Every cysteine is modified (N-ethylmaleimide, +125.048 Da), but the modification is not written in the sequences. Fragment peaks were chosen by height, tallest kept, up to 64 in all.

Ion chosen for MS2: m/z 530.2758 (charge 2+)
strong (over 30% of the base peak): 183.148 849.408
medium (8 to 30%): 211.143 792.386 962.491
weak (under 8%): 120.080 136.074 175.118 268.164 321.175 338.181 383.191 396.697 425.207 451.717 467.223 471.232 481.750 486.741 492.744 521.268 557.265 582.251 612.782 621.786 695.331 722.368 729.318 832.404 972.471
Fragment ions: 136.074 -> Imm-Y, 175.118 -> y1, 183.148 -> a2, 211.143 -> b2, 268.164 -> b3, 338.181 -> y2, 383.191 -> internal GPLD, 396.697 -> y6²⁺, 425.207 -> y7²⁺, 467.223 -> y3, 481.750 -> y8²⁺, 521.268 -> precursor-H2O²⁺, 582.251 -> y4, 695.331 -> y5, 722.368 -> b7, 792.386 -> y6, 849.408 -> y7, 962.491 -> y8
Best match: PIGPLDEYR (secure, 99%)
Chemical formula: C48H74N12O15 | Mass error: -2.5 ppm | Share of listed intensity explained: 90% | Backbone bonds with an ion: 8 of 8 | Measured neutral mass: 1058.537 Da | Stretches of unproven order: none

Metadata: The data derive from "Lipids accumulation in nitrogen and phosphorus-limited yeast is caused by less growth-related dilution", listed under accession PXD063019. Species listed for the study: Yarrowia lipolytica and Rhodotorula toruloides. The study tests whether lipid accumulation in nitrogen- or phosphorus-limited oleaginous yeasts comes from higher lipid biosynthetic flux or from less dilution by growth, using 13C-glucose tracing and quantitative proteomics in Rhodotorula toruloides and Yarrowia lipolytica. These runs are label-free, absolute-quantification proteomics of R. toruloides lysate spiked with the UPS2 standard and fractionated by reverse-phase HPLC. Sample conditions: strain: IFO0880; material: cells; method: label-free data-dependent acquisition, Orbitrap Fusion Lumos. Protein digestion was performed with trypsin. The method of fragmentation was HCD.